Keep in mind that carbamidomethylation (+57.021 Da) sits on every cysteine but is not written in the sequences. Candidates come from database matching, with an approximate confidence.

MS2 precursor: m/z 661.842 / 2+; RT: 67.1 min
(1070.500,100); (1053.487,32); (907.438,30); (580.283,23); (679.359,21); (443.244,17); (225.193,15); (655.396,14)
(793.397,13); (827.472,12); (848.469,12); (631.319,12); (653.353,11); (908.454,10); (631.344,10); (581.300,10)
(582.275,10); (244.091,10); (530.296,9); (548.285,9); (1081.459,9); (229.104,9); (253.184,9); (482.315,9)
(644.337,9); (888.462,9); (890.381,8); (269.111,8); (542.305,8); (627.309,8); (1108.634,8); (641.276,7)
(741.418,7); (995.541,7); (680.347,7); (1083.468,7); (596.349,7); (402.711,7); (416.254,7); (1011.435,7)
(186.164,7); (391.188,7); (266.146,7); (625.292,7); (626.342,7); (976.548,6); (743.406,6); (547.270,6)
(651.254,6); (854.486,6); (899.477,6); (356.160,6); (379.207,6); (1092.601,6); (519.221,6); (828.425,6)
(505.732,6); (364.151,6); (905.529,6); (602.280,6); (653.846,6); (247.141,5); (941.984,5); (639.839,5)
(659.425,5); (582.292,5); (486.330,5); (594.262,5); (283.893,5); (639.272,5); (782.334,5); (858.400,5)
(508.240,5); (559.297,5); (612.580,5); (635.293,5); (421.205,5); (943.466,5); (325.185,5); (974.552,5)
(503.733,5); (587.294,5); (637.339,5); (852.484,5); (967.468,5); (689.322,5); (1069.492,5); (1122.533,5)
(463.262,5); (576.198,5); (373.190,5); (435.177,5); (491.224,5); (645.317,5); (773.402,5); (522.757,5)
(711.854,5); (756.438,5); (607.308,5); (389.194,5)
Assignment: [Delta:H(2)C(2)]-LLYNNVSNFGR
ID confidence: 0.85
Theoretical neutral mass: 1321.6779 Da
Share of listed intensity explained: 27%
Backbone bonds with an ion: 6 of 10
Order not fixed by the main ion series: L1-L2, S7-N8, F9-R11
Labelled peaks: y3 = 379.207 | y5 = 580.283 | y7 = 793.397 | y8 = 907.438 | y9 = 1070.500 | b3 = 416.254 | b4 = 530.296 | b5 = 644.337 | b6 = 743.406 | b5-NH3 = 627.309 | a2 = 225.193 | YNNV internal = 491.224

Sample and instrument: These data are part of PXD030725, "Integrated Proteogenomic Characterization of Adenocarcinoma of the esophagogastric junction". The sample originates from Homo sapiens. Sample conditions: material: esophagogastric junction tissue. enzyme=trypsin. The instrument in this experiment was autoflex.